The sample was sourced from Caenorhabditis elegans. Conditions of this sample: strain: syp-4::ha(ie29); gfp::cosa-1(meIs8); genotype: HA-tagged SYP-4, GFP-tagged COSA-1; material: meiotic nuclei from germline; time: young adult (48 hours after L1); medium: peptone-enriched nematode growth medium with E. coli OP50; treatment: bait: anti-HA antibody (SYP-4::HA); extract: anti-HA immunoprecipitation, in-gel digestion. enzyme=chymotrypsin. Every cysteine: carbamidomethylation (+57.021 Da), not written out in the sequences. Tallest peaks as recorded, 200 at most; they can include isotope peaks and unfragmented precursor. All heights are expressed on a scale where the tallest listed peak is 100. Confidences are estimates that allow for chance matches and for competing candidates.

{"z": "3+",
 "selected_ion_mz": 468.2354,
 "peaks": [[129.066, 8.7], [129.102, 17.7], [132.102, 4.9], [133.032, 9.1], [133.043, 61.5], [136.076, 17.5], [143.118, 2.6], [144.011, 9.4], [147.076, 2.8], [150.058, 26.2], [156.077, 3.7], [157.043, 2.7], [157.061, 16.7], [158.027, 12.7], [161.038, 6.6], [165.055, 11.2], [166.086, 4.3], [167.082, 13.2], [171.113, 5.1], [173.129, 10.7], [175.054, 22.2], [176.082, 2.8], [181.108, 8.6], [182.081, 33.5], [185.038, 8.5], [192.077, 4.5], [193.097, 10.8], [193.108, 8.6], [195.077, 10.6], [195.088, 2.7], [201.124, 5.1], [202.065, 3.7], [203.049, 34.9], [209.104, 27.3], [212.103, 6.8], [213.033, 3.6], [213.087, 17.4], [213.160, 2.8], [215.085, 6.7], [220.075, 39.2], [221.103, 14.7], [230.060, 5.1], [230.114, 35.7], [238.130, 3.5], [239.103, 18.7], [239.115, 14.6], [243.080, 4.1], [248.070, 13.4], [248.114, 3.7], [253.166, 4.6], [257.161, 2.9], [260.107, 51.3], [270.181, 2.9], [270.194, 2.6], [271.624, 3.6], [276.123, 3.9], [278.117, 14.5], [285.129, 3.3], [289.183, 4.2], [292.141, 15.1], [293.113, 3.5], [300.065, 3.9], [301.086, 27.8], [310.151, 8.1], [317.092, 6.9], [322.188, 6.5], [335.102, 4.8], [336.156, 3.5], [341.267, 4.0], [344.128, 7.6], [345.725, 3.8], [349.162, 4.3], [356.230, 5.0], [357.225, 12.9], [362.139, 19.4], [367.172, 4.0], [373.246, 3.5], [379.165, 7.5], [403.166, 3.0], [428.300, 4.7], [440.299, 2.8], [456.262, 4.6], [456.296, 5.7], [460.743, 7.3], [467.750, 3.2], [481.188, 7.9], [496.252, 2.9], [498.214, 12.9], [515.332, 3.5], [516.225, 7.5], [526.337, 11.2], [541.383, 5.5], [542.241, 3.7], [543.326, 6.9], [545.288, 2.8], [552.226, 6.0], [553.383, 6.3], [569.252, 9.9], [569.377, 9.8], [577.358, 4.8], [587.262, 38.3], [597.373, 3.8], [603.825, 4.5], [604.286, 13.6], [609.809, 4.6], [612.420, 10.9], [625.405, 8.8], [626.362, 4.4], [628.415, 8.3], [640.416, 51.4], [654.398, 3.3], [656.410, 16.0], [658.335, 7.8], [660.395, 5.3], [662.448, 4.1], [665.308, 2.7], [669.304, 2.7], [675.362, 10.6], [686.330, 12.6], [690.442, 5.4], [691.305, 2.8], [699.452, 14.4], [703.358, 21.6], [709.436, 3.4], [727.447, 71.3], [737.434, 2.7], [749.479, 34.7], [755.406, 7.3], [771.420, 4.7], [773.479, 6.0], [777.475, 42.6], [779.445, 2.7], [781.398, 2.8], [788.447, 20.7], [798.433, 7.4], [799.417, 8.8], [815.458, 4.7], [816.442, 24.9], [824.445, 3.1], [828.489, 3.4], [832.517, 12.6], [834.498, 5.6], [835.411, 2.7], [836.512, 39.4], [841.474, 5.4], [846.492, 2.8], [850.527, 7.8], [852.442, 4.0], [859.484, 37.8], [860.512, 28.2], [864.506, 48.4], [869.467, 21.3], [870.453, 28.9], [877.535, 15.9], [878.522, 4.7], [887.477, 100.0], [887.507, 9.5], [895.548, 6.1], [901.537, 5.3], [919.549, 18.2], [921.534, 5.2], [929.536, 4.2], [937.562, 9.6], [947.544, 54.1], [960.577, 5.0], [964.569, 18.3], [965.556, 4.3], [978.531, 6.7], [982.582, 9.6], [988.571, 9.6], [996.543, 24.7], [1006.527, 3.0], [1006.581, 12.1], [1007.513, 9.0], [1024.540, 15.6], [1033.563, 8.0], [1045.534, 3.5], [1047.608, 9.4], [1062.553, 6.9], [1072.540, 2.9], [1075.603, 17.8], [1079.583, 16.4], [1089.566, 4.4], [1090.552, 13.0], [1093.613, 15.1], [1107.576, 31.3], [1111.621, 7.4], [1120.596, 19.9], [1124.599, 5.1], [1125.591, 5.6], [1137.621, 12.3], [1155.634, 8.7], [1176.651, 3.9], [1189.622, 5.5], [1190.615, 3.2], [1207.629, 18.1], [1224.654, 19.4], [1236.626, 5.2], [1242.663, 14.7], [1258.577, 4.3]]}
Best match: CSSIRVIAHTQM
P(correct): 99%
Alternative assignments: none found
Calculated monoisotopic mass: 1401.6857 Da | Error: -0.9 ppm | Intensity explained: 36% | Taxon: Caenorhabditis elegans | Specificity: one end was not made by the enzyme
Peak labels: b8 = 887.477, a1 = 133.043, y2-H2O = 260.107, a2 = 220.075, y5 = 587.262, a8 = 859.484, b10-H2O = 1107.576, b8-NH3 = 870.453, y1 = 150.058, b7 = 816.442, a9 = 996.543, b6 = 703.358, b8-H2O = 869.467, a7 = 788.447, y11-H2O = 1224.654, y3-NH3 = 362.139, b9 = 1024.540, int. AHT-H2O = 292.141, y11 = 1242.663, y2 = 278.117, b5 = 604.286, b2 = 248.070, int. SIR = 357.225, y4-H2O = 498.214, b6-NH3 = 686.330, y10-H2O = 1137.621, a6 = 675.362, y5-H2O = 569.252, b9-NH3 = 1007.513, y7 = 799.417, y10 = 1155.634, int. AHT = 310.151, y3 = 379.165, y4 = 516.225, b7-H2O = 798.433, b3-H2O = 317.092, int. IAH = 322.188, int. SIRV = 456.296, b10 = 1125.591, b11-NH3 = 1236.626, b2-H2O = 230.060, b3 = 335.102, int. HTQ-H2O = 349.162, int. HTQ = 367.172, y5-H2O 2+ = 285.129, b9-H2O = 1006.527, y7-H2O = 781.398, int. RVIA = 440.299